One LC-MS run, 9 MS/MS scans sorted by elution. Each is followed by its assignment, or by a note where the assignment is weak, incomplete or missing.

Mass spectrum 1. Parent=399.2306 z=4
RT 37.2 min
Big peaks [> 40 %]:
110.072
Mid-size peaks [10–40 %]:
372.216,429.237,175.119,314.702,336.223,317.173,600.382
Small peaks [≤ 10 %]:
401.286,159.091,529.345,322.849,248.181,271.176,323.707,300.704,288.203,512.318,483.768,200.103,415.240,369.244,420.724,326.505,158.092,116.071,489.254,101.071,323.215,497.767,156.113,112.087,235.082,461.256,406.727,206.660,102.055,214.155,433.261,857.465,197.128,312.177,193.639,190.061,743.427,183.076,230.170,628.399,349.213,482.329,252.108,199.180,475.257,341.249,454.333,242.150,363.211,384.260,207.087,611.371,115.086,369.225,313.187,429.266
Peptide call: (tmt)-RLEN(deam)NHAQLLR
ID confidence: probable
Mods: a TMT 6/10/11-plex tag on the N-terminus and deamidation on N4
Peak identities: 175.119 is y1, 288.203 is y2, 401.286 is y3, 529.345 is y4, 600.382 is y5, 369.225 is y6^2+, 193.639 is b1^2+, 628.399 is b3, 314.702 is b3^2+, 743.427 is b4, 372.216 is b4^2+, 857.465 is b5, 429.237 is b5^2+, 497.767 is b6^2+, 158.092 is y1-NH3, 271.176 is y2-NH3, 384.260 is y3-NH3, 512.318 is y4-NH3, 482.329 is b2-NH3, 611.371 is b3-NH3, 363.211 is b4-H2O^2+, 420.724 is b5-NH3^2+, 489.254 is b6-NH3^2+, 200.103 is int AQ, 214.155 is int QL-CO, 242.150 is int QL, 252.108 is int NH, 313.187 is int AQL, 101.071 is imm. Q, 102.055 is imm. E, 110.072 is imm. H, 112.087 is imm. R-NH3, 230.170 is cleaved tag

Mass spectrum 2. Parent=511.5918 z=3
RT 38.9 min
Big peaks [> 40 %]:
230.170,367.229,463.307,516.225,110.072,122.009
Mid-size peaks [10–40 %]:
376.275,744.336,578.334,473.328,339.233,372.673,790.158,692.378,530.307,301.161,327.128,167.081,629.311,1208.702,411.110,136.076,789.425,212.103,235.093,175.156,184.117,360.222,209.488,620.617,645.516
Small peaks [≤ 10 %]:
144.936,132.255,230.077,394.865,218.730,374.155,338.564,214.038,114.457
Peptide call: (tmt)-HC(mmts)IDPNDSK(tmt)
ID confidence: secure
Mods: a TMT 6/10/11-plex tag on the N-terminus, methylthio (MMTS) blocking on C2 and a TMT 6/10/11-plex tag on K9
Peak identities: 376.275 is y1, 463.307 is y2, 578.334 is y3, 692.378 is y4, 789.425 is y5, 367.229 is b1, 184.117 is b1^2+, 516.225 is b2, 629.311 is b3, 744.336 is b4, 372.673 is b4^2+, 339.233 is a1, 212.103 is int PN, 230.077 is int ND, 327.128 is int DPN, 110.072 is imm. H, 230.170 is cleaved tag

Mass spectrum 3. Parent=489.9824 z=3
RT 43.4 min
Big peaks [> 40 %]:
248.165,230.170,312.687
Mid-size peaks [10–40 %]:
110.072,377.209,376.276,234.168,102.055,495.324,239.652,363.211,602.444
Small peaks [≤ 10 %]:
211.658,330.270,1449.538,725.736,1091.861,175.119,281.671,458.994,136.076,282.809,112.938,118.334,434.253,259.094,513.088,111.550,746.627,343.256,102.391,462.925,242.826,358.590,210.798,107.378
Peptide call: (tmt)-KHEELIIK(tmt)
ID confidence: outside chance
Also possible: K(tmt)HEELIIK(tmt) (outside chance)
The fragments leave the site open.
Peak identities (first sequence): 376.276 is y1, 602.444 is y3, 495.324 is b2, 248.165 is b2^2+, 312.687 is b3^2+, 377.209 is b4^2+, 239.652 is b2-NH3^2+, 330.270 is a1, 259.094 is int EE, 102.055 is imm. E, 110.072 is imm. H, 230.170 is cleaved tag

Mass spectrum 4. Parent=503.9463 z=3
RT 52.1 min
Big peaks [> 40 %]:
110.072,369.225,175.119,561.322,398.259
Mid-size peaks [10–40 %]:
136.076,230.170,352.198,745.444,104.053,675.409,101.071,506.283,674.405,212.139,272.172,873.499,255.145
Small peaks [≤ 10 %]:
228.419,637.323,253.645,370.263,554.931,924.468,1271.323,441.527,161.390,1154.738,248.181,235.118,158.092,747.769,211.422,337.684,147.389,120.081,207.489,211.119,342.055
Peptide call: (tmt)-PAYLAQMHPPR
ID confidence: secure
Mods: a TMT 6/10/11-plex tag on the N-terminus
Peak identities: 175.119 is y1, 272.172 is y2, 369.225 is y3, 506.283 is y4, 253.645 is y4^2+, 637.323 is y5, 398.259 is b2, 561.322 is b3, 674.405 is b4, 745.444 is b5, 873.499 is b6, 158.092 is y1-NH3, 255.145 is y2-NH3, 352.198 is y3-NH3, 370.263 is a2, 235.118 is int HP, 101.071 is imm. Q, 104.053 is imm. M, 110.072 is imm. H, 136.076 is imm. Y, 230.170 is cleaved tag

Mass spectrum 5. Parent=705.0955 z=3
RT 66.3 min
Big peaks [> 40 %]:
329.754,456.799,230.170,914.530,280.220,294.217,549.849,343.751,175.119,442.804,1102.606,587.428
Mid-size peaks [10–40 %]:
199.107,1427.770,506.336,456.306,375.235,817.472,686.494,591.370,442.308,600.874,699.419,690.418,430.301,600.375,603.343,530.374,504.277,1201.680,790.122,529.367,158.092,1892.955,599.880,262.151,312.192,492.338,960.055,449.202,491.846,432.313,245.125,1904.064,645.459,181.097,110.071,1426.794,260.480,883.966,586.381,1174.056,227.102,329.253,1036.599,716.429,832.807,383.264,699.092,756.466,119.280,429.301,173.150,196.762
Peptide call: (tmt)-K(tmt)VPQ(deam)VSTPTLVEISR
ID confidence: secure
Mods: a TMT 6/10/11-plex tag on the N-terminus, a TMT 6/10/11-plex tag on K1 and deamidation on Q4
Peak identities: 175.119 is y1, 262.151 is y2, 375.235 is y3, 504.277 is y4, 603.343 is y5, 716.429 is y6, 817.472 is y7, 914.530 is y8, 1102.606 is y10, 1201.680 is y11, 1427.770 is y13, 587.428 is b1, 294.217 is b1^2+, 686.494 is b2, 343.751 is b2^2+, 456.799 is b4^2+, 506.336 is b5^2+, 549.849 is b6^2+, 600.375 is b7^2+, 699.419 is b9^2+, 158.092 is y1-NH3, 245.125 is y2-NH3, 591.370 is b7-H2O^2+, 690.418 is b9-H2O^2+, 699.092 is precursor-H2O^3+, 181.097 is int TP-H2O, 199.107 is int TP, 227.102 is int PQ(deam), 312.192 is int PTL, 230.170 is cleaved tag, 600.874 is b7^2+ M+1

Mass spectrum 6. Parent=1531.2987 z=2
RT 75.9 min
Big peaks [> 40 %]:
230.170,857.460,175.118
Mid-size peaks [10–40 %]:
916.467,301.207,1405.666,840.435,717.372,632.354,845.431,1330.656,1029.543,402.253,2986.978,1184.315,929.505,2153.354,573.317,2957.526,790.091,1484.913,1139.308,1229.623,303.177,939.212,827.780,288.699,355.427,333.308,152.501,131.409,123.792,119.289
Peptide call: (tmt)-ATNGSGQATSTAELLVTAETAPPNFVQR selected as M+1
ID confidence: probable
Mods: a TMT 6/10/11-plex tag on the N-terminus
Peak identities: 175.118 is y1, 303.177 is y2, 857.460 is y7, 1029.543 is y9, 1229.623 is y11, 301.207 is b1, 402.253 is b2, 573.317 is b4, 717.372 is b6, 845.431 is b7, 916.467 is b8, 1405.666 is b13, 840.435 is y7-NH3, 230.170 is cleaved tag

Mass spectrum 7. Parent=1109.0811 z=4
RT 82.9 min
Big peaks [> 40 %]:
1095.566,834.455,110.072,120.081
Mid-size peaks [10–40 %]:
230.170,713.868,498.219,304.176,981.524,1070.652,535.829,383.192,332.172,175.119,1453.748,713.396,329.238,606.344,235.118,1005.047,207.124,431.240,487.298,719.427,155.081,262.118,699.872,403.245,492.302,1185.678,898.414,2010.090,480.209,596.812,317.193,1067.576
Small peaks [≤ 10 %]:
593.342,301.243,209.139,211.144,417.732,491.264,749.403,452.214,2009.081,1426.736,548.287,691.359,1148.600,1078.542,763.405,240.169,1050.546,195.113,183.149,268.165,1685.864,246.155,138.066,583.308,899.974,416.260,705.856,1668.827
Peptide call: (tmt)-VYNLDFNPPHVPGIDDITGEPLIQQEDDK(tmt)PEAVAAR selected as M+2
ID confidence: secure
Mods: a TMT 6/10/11-plex tag on the N-terminus and a TMT 6/10/11-plex tag on K29
Peak identities: 175.119 is y1, 246.155 is y2, 317.193 is y3, 416.260 is y4, 487.298 is y5, 713.396 is y7, 1070.652 is y8, 535.829 is y8^2+, 1185.678 is y9, 593.342 is y9^2+, 1685.864 is y13, 899.974 is y14^2+, 2009.081 is y16, 1005.047 is y16^2+, 1148.600 is y19^2+, 1453.748 is y25^2+, 329.238 is b1, 492.302 is b2, 606.344 is b3, 719.427 is b4, 834.455 is b5, 981.524 is b6, 1095.566 is b7, 1426.736 is b10, 713.868 is b10^2+, 763.405 is b11^2+, 1668.827 is y13-NH3, 1078.542 is b7-NH3, 301.243 is a1, 1067.576 is a7, 155.081 is int PG, 183.149 is int PL-CO, 195.113 is int PP, 207.124 is int PH-CO, 211.144 is int PL, 235.118 is int PH, 262.118 is int FN, 268.165 is int PGI, 332.172 is int PPH, 383.192 is int PGID, 431.240 is int PPHV, 498.219 is int PGIDD, 110.072 is imm. H, 120.081 is imm. F, 230.170 is cleaved tag, 2010.090 is y16 M+1

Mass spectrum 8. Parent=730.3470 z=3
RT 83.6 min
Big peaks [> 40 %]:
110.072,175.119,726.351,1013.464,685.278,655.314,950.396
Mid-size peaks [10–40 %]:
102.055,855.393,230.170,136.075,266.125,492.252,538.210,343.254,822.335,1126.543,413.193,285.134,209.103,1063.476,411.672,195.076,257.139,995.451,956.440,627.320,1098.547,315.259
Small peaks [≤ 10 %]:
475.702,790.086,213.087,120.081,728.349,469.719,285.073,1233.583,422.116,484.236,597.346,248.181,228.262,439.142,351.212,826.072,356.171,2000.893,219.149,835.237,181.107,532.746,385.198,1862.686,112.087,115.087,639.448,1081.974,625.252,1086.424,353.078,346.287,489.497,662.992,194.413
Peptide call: (tmt)-IC(mmts)YAETGLLGAHFVC(mmts)DR
ID confidence: secure
Mods: a TMT 6/10/11-plex tag on the N-terminus, methylthio (MMTS) blocking on C2 and methylthio (MMTS) blocking on C15
Peak identities: 175.119 is y1, 439.142 is y3, 538.210 is y4, 685.278 is y5, 822.335 is y6, 411.672 is y6^2+, 950.396 is y8, 475.702 is y8^2+, 1063.476 is y9, 1233.583 is y11, 343.254 is b1, 492.252 is b2, 655.314 is b3, 726.351 is b4, 855.393 is b5, 956.440 is b6, 1013.464 is b7, 1126.543 is b8, 422.116 is y3-NH3, 995.451 is b7-H2O, 315.259 is a1, 627.320 is a3, 1098.547 is a8, 181.107 is int AH-CO, 209.103 is int AH, 257.139 is int HF-CO, 266.125 is int GAH, 285.134 is int HF, 356.171 is int AHF, 413.193 is int GAHF, 102.055 is imm. E, 110.072 is imm. H, 112.087 is imm. R-NH3, 120.081 is imm. F, 136.075 is imm. Y, 230.170 is cleaved tag

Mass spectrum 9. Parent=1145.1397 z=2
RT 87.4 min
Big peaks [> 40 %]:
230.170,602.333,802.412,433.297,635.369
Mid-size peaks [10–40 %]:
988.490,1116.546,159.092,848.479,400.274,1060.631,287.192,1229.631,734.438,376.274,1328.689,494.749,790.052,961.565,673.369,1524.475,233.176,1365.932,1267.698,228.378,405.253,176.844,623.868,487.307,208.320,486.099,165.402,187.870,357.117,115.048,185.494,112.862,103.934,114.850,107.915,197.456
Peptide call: (tmt)-GLSDAEWQLVLNVW(ox)GK(tmt)
ID confidence: probable
Mods: a TMT 6/10/11-plex tag on the N-terminus, oxidation on W14 and a TMT 6/10/11-plex tag on K16
Peak identities: 376.274 is y1, 433.297 is y2, 635.369 is y3, 734.438 is y4, 848.479 is y5, 961.565 is y6, 1060.631 is y7, 287.192 is b1, 400.274 is b2, 487.307 is b3, 602.333 is b4, 673.369 is b5, 802.412 is b6, 988.490 is b7, 1116.546 is b8, 1229.631 is b9, 1328.689 is b10, 159.092 is imm. W, 230.170 is cleaved tag

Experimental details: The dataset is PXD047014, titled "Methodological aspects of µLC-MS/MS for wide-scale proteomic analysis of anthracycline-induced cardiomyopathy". Species of origin: Oryctolagus cuniculus. The study tests whether microflow LC-MS/MS can replace nanoflow LC-MS/MS for deep TMT-based proteomics, applied to rabbit left ventricular myocardium from severe daunorubicin-induced cardiomyopathy. Three daunorubicin-treated and three saline control rabbits were TMT-labelled, pooled, and analysed after 1D or 2D (high-pH fractionation) separation. LV myocardium lysed in SDC/urea, TCEP/MMTS, acetone precipitation, Lys-C/trypsin digestion, TMT 10-plex labelling and pooling, high-pH reversed-phase fractionation, microflow (HALO C18, 1 mm) or nanoflow LC on Q Exactive Plus, positive mode MS2. Recorded for this sample: strain: New Zealand White; material: left ventricular myocardium; tmt channels: daunorubicin-treated and saline control, 3 animals each. The digest was prepared with trypsin. The fragments were produced by HCD.